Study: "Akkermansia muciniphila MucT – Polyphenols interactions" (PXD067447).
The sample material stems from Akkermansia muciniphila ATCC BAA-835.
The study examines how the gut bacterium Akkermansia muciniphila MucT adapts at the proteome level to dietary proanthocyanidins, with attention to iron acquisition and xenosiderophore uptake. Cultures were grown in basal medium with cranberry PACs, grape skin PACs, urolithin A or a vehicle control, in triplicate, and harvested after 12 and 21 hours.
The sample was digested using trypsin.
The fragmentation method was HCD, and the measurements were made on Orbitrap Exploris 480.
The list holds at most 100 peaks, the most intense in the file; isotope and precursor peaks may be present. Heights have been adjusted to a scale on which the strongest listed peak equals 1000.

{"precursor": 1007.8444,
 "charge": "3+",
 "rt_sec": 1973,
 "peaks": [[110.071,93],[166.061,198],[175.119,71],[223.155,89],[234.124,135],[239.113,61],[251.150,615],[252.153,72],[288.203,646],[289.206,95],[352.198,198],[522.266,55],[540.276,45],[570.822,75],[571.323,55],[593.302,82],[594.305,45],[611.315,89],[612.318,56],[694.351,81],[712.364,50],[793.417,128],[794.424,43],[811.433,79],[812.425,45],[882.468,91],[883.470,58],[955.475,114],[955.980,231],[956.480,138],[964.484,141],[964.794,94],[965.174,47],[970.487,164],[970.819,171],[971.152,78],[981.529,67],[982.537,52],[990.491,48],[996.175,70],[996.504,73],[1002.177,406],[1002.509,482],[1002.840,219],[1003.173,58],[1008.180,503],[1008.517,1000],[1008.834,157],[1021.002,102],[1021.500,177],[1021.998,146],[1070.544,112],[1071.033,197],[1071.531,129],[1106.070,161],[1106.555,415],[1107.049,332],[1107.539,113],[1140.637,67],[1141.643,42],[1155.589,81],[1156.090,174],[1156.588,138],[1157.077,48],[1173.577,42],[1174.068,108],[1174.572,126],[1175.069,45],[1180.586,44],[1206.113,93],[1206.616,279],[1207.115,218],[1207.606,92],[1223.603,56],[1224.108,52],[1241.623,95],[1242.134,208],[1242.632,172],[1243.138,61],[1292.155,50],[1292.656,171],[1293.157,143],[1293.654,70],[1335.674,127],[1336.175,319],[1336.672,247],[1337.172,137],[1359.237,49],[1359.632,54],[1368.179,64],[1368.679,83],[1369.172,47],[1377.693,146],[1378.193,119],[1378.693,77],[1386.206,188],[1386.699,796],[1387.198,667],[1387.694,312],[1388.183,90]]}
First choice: IHTSTATVAVMPEAEEVDIEIRPEDLR
Conf.: near certain, 99%
Also possible: none
Modifications: none
Elemental formula: C129H213N35O46S
Error: -0.4 ppm
Share of listed intensity explained: 50%
Bond coverage: 13 of 26
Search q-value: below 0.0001
Taxon: Akkermansia muciniphila
Precursor neutral mass: 3020.511 Da
Labelled peaks:
* 110.07 = imm. H
* 175.12 = y1
* 223.16 = a2
* 239.11 = int. HT
* 251.15 = b2
* 252.15 = b2 iso1
* 288.20 = y2
* 289.21 = y2 iso1
* 352.20 = b3
* 522.27 = b5-H2O
* 540.28 = b5
* 570.82 = y9^2
* 571.32 = y9^2 iso1
* 593.30 = b6-H2O
* 594.31 = b6-H2O iso1
* 611.32 = b6
* 612.32 = b6 iso1
* 694.35 = b7-H2O
* 712.36 = b7
* 793.42 = b8-H2O
* 794.42 = b8-H2O iso1
* 811.43 = b8
* 882.47 = b9
* 883.47 = b9 iso1
* 955.48 = y16^2
* 955.98 = y16^2 iso1
* 956.48 = y16^2 iso2
* 981.53 = b10
* 982.54 = b10 iso1
* 1002.18 = precursor-NH3^3
* 1002.51 = precursor-NH3^3 iso1
* 1002.84 = precursor-NH3^3 iso2
* 1003.17 = precursor-NH3^3 iso3
* 1021.00 = y17^2
* 1021.50 = y17^2 iso1
* 1022.00 = y17^2 iso2
* 1070.54 = y18^2
* 1140.64 = y9
* 1141.64 = y9 iso1
* 1155.59 = y20^2
* 1156.09 = y20^2 iso1
* 1156.59 = y20^2 iso2
* 1206.11 = y21^2
* 1241.62 = y22^2
* 1242.13 = y22^2 iso1
* 1242.63 = y22^2 iso2
* 1243.14 = y22^2 iso3
* 1292.16 = y23^2
* 1335.67 = y24^2
* 1336.18 = y24^2 iso1
* 1336.67 = y24^2 iso2
* 1337.17 = y24^2 iso3
* 1377.69 = y25-NH3^2
* 1378.19 = y25-NH3^2 iso1
* 1378.69 = y25-NH3^2 iso2
* 1386.21 = y25^2